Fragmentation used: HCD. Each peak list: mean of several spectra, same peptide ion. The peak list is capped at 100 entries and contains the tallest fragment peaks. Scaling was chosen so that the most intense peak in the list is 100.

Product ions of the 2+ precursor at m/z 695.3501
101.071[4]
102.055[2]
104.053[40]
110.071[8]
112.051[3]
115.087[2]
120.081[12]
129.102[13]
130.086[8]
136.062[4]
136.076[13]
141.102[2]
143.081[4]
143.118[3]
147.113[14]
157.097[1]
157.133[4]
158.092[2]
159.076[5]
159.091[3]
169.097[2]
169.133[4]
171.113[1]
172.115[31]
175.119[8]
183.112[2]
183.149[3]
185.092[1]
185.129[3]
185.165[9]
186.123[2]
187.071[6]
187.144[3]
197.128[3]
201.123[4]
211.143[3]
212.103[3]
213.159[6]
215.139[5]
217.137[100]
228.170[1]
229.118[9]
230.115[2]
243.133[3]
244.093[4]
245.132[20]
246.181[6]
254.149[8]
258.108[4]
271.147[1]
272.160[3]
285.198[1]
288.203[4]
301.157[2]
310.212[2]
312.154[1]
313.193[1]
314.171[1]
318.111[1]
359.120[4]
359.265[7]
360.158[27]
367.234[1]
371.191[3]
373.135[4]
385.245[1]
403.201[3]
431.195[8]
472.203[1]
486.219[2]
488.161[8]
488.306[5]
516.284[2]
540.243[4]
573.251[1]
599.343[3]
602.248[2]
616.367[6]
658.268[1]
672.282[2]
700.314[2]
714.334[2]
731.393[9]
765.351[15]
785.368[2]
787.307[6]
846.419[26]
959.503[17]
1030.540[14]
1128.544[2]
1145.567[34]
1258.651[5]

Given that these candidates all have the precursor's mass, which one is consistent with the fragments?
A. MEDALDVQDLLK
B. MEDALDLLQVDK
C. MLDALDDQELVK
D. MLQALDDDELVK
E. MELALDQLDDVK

MLDALDDQELVK (C). In terms of matched b and y ions, the counts are 4 for A, 3 for B, 14 for C, 7 for D and 3 for E.

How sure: 0.99
Identified fragments: 101.071 = imm. Q, 102.055 = imm. E, 104.053 = imm. M, 129.102 = y1-H2O, 130.086 = y1-NH3, 147.113 = y1, 157.133 = internal AL-CO, 159.076 = internal DA-CO, 185.129 = internal AL, 185.165 = internal LV-CO, 187.071 = internal DA, 201.123 = internal LD-CO, 213.159 = internal LV, 215.139 = internal EL-CO, 217.137 = a2, 228.170 = y2-H2O, 229.118 = internal LD, 230.115 = internal QE-CO, 243.133 = internal EL, 244.093 = internal DQ, 245.132 = b2, 246.181 = y2, 258.108 = internal QE, 359.120 = internal DDQ, 359.265 = y3, 360.158 = b3, 371.191 = internal QEL, 373.135 = internal DQE, 403.201 = a4, 431.195 = b4, 472.203 = internal LDDQ, 486.219 = internal DQEL, 488.161 = internal DDQE, 488.306 = y4, 599.343 = y5-NH3, 616.367 = y5, 731.393 = y6, 846.419 = y7, 959.503 = y8, 1030.540 = y9, 1128.544 = y10-NH3, 1145.567 = y10, 1258.651 = y11